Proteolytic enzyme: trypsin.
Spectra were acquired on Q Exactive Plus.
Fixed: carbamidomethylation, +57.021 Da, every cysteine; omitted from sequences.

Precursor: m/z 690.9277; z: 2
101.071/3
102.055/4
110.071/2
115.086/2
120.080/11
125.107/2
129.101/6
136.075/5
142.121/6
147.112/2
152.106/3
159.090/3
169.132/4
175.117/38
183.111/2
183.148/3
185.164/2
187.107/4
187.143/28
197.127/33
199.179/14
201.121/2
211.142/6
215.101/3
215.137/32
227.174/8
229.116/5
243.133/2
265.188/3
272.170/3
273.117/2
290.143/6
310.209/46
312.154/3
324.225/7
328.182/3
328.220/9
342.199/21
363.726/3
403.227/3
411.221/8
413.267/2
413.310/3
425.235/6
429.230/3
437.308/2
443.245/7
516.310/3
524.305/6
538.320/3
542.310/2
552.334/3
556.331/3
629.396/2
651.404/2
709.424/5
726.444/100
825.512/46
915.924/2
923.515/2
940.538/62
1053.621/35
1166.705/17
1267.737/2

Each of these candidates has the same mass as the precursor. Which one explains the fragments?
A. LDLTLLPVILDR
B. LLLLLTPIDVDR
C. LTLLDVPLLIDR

Answer: C
In terms of matched b and y ions, the counts are 11 for A, 4 for B and 14 for C.

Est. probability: 0.99
Ion assignments: 175.117 y1; 290.143 y2; 403.227 y3; 516.310 y4; 629.396 y5; 726.444 y6; 363.726 y6²⁺; 825.512 y7; 940.538 y8; 1053.621 y9; 1166.705 y10; 215.137 b2; 328.220 b3; 556.331 b5; 273.117 y2-NH3; 709.424 y6-NH3; 923.515 y8-NH3; 197.127 b2-H2O; 310.209 b3-H2O; 538.320 b5-H2O; 187.143 a2; 183.148 PL-CO internal; 187.107 DV-CO internal; 199.179 LL-CO internal; 201.121 LD-CO internal; 211.142 PL internal; 215.101 DV internal; 227.174 LL internal; 229.116 LD internal; 312.154 DVP internal; 324.225 PLL internal; 328.182 LDV internal; 342.199 LLD internal; 425.235 LDVP internal; 437.308 PLLI internal; 443.245 TLLD internal; 552.334 PLLID internal